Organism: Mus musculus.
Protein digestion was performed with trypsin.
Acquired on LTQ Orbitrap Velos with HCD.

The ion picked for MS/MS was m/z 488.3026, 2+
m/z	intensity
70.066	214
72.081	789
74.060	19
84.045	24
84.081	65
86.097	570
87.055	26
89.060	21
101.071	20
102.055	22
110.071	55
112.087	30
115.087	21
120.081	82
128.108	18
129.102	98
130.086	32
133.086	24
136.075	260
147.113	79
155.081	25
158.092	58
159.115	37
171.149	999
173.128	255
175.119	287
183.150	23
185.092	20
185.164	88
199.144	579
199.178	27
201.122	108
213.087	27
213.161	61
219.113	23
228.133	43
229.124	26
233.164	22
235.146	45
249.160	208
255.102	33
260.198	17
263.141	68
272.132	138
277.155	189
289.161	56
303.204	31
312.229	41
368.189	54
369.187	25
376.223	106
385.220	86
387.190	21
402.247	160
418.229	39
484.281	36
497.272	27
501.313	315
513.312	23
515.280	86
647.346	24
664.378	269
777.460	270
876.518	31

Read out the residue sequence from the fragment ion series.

The precursor m/z of 488.3026 at charge 2+ translates to a neutral mass of 974.591 Da.

We read the y series from the C-terminus, starting from water plus a proton (19.018):
y1 175.119: +156.101 = R
y2 289.161: +114.042 = N
y3 402.247: +113.086 = L/I
y4 501.313: +99.066 = V
y5 664.378: +163.065 = Y
y6 777.460: +113.082 = L/I
MH+ exceeds the last y ion by 198.14, corresponding to a mass that would fit V + V

Series: b; read from: N-terminus; start: a proton (1.007):
b2 199.144: +198.137 = a mass that would fit V + V
b3 312.229: +113.085 = L/I

Together the steps give <198.137>LYVLNR, with each open stretch written as its mass. Mass does not tell L from I, so L stands for either.

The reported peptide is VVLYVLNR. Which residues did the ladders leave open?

198.137 = VV (calculated 198.137)
Total: 974.591 Da calculated, 974.591 Da from the precursor.

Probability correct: 99%
Peaks accounted for: 72.081 -> imm V; 86.097 -> imm L/I; 87.055 -> imm N; 112.087 -> imm R-NH3; 136.075 -> imm Y; 158.092 -> y1-NH3; 171.149 -> a2; 175.119 -> y1; 185.164 -> internal-VL-CO; 199.144 -> b2; 213.161 -> internal-VL; 228.133 -> internal-LN; 249.160 -> internal-LY-CO; 263.141 -> internal-YV; 272.132 -> y2-NH3; 277.155 -> internal-LY; 289.161 -> y2; 312.229 -> b3; 376.223 -> internal-VLY; 385.220 -> y3-NH3; 402.247 -> y3; 501.313 -> y4; 647.346 -> y5-NH3; 664.378 -> y5; 777.460 -> y6